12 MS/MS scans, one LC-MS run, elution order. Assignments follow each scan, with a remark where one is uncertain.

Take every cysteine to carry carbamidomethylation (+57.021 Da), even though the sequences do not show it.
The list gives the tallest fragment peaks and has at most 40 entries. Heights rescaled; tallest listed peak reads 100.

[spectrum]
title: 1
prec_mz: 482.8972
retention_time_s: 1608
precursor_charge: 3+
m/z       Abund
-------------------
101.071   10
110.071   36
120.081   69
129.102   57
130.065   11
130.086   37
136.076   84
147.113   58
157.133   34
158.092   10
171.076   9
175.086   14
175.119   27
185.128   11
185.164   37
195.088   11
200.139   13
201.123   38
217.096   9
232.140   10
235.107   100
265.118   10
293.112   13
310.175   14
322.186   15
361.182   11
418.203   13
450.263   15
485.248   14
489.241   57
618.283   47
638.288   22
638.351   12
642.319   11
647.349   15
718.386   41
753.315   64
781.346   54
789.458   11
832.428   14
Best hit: DFNTHGHSGALYK 0.90
Mass error: +0.7 ppm | Intensity explained: 44% | Cleavages seen: 5 of 12
Peak assignments: 147.113 is y1, 310.175 is y2, 638.351 is y6, 832.428 is y8, 485.248 is y9^2, 129.102 is y1-H2O, 130.086 is y1-NH3, 235.107 is a2, 110.071 is imm. H, 120.081 is imm. F, 136.076 is imm. Y
Apparently also in the isolation window: ALYEAGEGR, 2+, precursor 483.24. Ions: 175.119 is y1, 185.128 is b2, 232.140 is y2, 361.182 is y3, 418.203 is y4, 489.241 is y5, 618.283 is y6, 781.346 is y7

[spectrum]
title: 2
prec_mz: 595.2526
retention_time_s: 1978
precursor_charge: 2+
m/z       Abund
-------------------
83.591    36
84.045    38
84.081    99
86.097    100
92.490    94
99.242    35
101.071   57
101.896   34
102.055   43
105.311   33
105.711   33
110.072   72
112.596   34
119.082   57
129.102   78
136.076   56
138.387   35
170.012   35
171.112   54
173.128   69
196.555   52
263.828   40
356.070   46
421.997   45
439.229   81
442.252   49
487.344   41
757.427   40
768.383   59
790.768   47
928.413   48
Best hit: TCCTLDYTR 0.90
Mass error: +0.3 ppm | Intensity explained: 21% | Cleavages seen: 3 of 8
Peak assignments: 439.229 is y3, 768.383 is y6, 928.413 is y7, 86.097 is imm. L/I, 136.076 is imm. Y

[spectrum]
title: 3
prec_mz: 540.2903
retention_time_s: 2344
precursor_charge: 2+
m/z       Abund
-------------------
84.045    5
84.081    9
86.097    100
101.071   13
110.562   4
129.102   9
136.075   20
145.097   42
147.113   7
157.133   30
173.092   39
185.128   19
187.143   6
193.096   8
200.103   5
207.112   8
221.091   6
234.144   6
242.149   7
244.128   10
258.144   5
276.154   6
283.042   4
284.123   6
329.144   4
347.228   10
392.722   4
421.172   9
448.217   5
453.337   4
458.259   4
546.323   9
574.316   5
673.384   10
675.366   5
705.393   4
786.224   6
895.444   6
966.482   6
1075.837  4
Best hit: IAGYEAQLSK 0.99
Mass error: +0.2 ppm | Intensity explained: 63% | Cleavages seen: 8 of 9
Peak assignments: 147.113 is y1, 234.144 is y2, 347.228 is y3, 546.323 is y5, 675.366 is y6, 895.444 is y8, 966.482 is y9, 185.128 is b2, 242.149 is b3, 129.102 is y1-H2O, 458.259 is y4-NH3, 157.133 is a2, 193.096 is int(GY-CO), 200.103 is int(AQ), 221.091 is int(GY), 329.144 is int(EAQ), 421.172 is int(AGYE), 84.045 is imm. E-H2O, 84.081 is imm. K-NH3, 86.097 is imm. L/I, 101.071 is imm. Q, 136.075 is imm. Y

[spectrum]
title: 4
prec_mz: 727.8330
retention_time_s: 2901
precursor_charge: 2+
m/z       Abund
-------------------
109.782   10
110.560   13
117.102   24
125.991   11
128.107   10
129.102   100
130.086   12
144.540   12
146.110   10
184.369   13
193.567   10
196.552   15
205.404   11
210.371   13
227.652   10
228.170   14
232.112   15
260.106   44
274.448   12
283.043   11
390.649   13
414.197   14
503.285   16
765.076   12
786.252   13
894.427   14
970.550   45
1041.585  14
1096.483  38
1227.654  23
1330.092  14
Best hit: VCVSDFEDEARK 0.90
Mass error: +0.5 ppm | Intensity explained: 41% | Cleavages seen: 4 of 11
Peak assignments: 503.285 is y4, 894.427 is y7, 1096.483 is y9, 260.106 is b2, 129.102 is y1-H2O, 130.086 is y1-NH3, 232.112 is a2

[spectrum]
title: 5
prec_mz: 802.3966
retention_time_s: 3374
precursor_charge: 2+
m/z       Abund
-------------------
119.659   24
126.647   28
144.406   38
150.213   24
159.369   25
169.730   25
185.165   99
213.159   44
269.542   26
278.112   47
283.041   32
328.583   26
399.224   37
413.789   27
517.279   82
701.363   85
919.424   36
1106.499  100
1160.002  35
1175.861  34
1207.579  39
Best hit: VIGEVTSGCPSPCLK 0.90
Mass error: +2.5 ppm | Intensity explained: 49% | Cleavages seen: 5 of 14
Peak assignments: 517.279 is y4, 701.363 is y6, 1106.499 is y10, 213.159 is b2, 399.224 is b4, 185.165 is a2

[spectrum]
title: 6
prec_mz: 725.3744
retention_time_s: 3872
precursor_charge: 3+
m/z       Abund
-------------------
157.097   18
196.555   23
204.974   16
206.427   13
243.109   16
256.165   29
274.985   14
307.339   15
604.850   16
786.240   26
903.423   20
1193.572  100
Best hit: VGVIDNPTGKPSEDNTVLYR 0.60
Peak assignments: 1193.572 is y10, 903.423 is y16^2, 157.097 is b2, 256.165 is b3

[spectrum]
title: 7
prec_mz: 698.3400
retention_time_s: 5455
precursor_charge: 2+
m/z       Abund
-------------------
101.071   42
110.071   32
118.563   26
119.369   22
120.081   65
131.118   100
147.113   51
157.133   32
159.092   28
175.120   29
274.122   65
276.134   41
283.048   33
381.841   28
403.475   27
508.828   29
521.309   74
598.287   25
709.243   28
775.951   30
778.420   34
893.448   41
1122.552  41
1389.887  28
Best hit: LCTQDAWFQVK 0.99
Mass error: +0.1 ppm | Intensity explained: 51% | Cleavages seen: 5 of 10
Peak assignments: 147.113 is y1, 521.309 is y4, 778.420 is y6, 893.448 is y7, 1122.552 is y9, 274.122 is b2, 276.134 is int(FQ), 101.071 is imm. Q, 120.081 is imm. F, 159.092 is imm. W

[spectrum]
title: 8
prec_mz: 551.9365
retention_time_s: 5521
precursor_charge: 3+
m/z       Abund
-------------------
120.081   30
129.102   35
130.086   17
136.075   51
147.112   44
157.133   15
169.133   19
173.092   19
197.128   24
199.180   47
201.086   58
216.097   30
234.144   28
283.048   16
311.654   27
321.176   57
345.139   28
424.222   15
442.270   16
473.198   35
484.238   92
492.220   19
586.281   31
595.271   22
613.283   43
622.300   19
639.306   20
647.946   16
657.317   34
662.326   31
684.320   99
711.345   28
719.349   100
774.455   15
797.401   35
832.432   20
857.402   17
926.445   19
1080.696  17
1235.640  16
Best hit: SQEQLAAELAEYSSK 0.99
Mass error: -1.0 ppm | Intensity explained: 62% | Cleavages seen: 13 of 14
Peak assignments: 147.112 is y1, 234.144 is y2, 321.176 is y3, 484.238 is y4, 613.283 is y5, 684.320 is y6, 797.401 is y7, 926.445 is y8, 216.097 is b2, 345.139 is b3, 473.198 is b4, 586.281 is b5, 657.317 is b6, 857.402 is b8, 129.102 is y1-H2O, 130.086 is y1-NH3, 595.271 is y5-H2O, 639.306 is b6-H2O, 173.092 is int(AE-CO), 201.086 is int(AE), 136.075 is imm. Y

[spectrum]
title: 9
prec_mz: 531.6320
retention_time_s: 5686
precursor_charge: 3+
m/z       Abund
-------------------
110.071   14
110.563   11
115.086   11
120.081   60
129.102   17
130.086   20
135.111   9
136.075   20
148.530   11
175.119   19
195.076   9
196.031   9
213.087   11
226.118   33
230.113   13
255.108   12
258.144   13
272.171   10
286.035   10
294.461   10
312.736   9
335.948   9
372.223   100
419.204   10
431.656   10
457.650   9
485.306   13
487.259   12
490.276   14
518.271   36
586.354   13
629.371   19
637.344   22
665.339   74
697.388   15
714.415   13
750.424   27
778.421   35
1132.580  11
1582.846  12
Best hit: DRFVFLTQTLPQK 0.99
Mass error: +1.2 ppm | Intensity explained: 69% | Cleavages seen: 8 of 12
Peak assignments: 372.223 is y3, 485.306 is y4, 586.354 is y5, 714.415 is y6, 419.204 is b3, 518.271 is b4, 665.339 is b5, 778.421 is b6, 129.102 is y1-H2O, 130.086 is y1-NH3, 258.144 is y2-NH3, 697.388 is y6-NH3, 255.108 is b2-NH3, 490.276 is a4, 637.344 is a5, 750.424 is a6, 226.118 is int(PQ), 230.113 is int(TQ), 120.081 is imm. F

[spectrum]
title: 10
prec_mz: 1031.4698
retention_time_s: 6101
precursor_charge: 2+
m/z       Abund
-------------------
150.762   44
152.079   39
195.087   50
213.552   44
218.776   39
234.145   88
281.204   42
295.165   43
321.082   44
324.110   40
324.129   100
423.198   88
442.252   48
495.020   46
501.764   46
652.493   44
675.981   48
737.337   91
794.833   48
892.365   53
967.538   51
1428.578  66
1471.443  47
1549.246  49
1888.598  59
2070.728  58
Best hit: HGEVWQTVCDTDWTLSK 0.90
Mass error: -0.6 ppm | Intensity explained: 34% | Cleavages seen: 6 of 16
Peak assignments: 234.145 is y2, 195.087 is b2, 324.129 is b3, 423.198 is b4, 737.337 is b6, 1428.578 is b12

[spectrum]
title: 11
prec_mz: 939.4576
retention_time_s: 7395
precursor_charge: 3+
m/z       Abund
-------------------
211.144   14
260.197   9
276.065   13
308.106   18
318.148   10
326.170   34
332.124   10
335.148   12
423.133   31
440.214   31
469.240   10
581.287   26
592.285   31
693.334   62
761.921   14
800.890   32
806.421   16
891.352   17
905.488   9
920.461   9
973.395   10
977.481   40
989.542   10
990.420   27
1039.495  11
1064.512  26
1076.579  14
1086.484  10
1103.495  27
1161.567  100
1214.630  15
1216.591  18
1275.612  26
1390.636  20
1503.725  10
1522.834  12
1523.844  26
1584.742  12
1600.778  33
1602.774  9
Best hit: M[+15.9949]GLSNQDEVLLPLDNPSGNITGTVCR 0.99
Mass error: +1.0 ppm | Intensity explained: 75% | Cleavages seen: 16 of 25
Peak assignments: 335.148 is y2, 592.285 is y5, 693.334 is y6, 806.421 is y7, 920.461 is y8, 977.481 is y9, 1064.512 is y10, 1161.567 is y11, 581.287 is y11^2, 1275.612 is y12, 1390.636 is y13, 1503.725 is y14, 1600.778 is y15, 800.890 is y15^2, 318.148 is b3, 891.352 is b8, 990.420 is b9, 1103.495 is b10, 1216.591 is b11, 973.395 is b9-NH3, 1086.484 is b10-NH3, 211.144 is int(LP), 326.170 is int(PLD), 440.214 is int(PLDN), 469.240 is int(PSGNI)

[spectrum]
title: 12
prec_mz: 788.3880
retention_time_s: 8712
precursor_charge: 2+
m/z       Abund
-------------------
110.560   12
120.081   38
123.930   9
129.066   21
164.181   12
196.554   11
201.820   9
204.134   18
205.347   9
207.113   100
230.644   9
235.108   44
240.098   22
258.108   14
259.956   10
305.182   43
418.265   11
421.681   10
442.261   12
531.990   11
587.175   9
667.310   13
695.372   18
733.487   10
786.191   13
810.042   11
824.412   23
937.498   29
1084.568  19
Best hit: SFEQFLENYLTGK 0.99
Mass error: -0.1 ppm | Intensity explained: 67% | Cleavages seen: 8 of 12
Peak assignments: 204.134 is y2, 305.182 is y3, 418.265 is y4, 695.372 is y6, 824.412 is y7, 937.498 is y8, 1084.568 is y9, 235.108 is b2, 207.113 is a2, 240.098 is int(EQ-H2O), 258.108 is int(EQ), 120.081 is imm. F

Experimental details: The biological source of the sample is Sparus aurata. Sample details: material: liver; trial: net handling; time: 45 days. Proteins were digested with trypsin. Data acquired on Q Exactive.